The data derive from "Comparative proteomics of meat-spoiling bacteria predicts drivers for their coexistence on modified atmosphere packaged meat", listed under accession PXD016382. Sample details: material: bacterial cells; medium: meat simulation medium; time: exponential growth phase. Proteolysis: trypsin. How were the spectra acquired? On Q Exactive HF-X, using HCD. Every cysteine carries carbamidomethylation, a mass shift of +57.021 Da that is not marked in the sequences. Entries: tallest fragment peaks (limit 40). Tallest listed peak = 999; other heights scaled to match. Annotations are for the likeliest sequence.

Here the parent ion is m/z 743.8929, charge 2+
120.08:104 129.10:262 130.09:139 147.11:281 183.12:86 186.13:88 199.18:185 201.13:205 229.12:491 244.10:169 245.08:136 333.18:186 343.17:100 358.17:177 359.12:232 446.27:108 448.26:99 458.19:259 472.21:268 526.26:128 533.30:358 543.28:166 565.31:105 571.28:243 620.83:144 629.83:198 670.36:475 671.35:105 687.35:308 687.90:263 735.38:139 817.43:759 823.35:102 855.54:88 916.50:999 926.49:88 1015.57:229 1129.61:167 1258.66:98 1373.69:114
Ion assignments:
147.11	y1+
333.18	y3+
446.27	y4+
533.30	y5+
670.36	y6+
817.43	y7+
916.50	y8+
1015.57	y9+
1129.61	y10+
565.31	y10++
1258.66	y11+
629.83	y11++
1373.69	y12+
687.35	y12++
229.12	b2+
358.17	b3+
472.21	b4+
571.28	b5+
129.10	y1-H2O+
130.09	y1-NH3+
620.83	y11-H2O++
201.13	a2+
543.28	a5+
735.38	prec-NH3++
244.10	internal EN
245.08	internal DE
343.17	internal ENV
359.12	internal DEN
458.19	internal DENV
120.08	immonium F
Best match: IDENVVFHSLGEK
How sure: 99%
PTMs: none | Molecular formula: C66H103N17O22 | Calculated mass: 1485.7464 Da | Intensity explained: 86% | Cleavages seen: 11 of 12 | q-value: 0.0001 | Neutral mass: 1485.771 Da | Stretches of unproven order: G11-E12